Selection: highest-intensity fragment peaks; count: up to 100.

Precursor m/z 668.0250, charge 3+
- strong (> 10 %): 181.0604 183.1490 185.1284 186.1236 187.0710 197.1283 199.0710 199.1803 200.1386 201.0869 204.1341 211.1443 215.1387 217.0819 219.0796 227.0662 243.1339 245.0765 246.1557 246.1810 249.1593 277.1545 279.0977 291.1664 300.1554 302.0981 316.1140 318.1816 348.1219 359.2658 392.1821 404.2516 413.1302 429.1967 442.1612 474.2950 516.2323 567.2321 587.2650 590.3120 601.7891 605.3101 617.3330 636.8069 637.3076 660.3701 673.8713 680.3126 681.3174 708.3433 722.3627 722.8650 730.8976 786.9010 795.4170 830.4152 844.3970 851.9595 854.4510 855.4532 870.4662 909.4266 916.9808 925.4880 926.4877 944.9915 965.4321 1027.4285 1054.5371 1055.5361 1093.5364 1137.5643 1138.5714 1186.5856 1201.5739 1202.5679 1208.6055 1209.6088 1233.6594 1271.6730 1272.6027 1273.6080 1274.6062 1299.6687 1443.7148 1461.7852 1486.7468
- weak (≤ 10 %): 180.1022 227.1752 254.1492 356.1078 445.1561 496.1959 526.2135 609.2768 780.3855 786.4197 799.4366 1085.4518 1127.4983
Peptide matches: {"IGELENIGGRPYLGELSGK": "almost certain, 99%"}
Formula: C88H144N24O29
Theoretical neutral mass: 2001.0531 Da
Precursor error: +0.0 ppm
Cleavages seen: 11 of 18
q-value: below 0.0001
Source protein: Replicative DNA helicase (dnaB, Q8KFW5)
Species: Chlorobaculum tepidum
Neutral mass: 2001.053 Da
Fragment annotation: 186.1236 = y2-H2O, 204.1341 = y2, 291.1664 = y3, 300.1554 = b3, 404.2516 = y4, 590.3120 = y6, 617.3330 = y12++, 673.8713 = y13++, 730.8976 = y14++, 786.4197 = y15-H2O++, 786.9010 = y15-NH3++, 795.4170 = y15++, 851.9595 = y16++, 944.9915 = y18++, 1233.6594 = y12, 1271.6730 = a12, 1299.6687 = b12
Likely also present: IAEDEGIAM(ox)EAGHWDLVK (3+, m/z 667.32): 185.1284 = b2, 246.1810 = y2, 359.2658 = y3, 429.1967 = b4, 474.2950 = y4, 660.3701 = y5, 854.4510 = y7, 925.4880 = y8, 1054.5371 = y9, 1201.5739 = y10, 1272.6027 = y11

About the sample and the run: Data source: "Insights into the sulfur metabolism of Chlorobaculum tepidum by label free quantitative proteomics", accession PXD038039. Taxon: Chlorobaculum tepidum TLS. Sample details: material: whole cell lysate; time: 20 hours post incubation. The proteins had been digested by trypsin. Spectra were acquired by HCD fragmentation.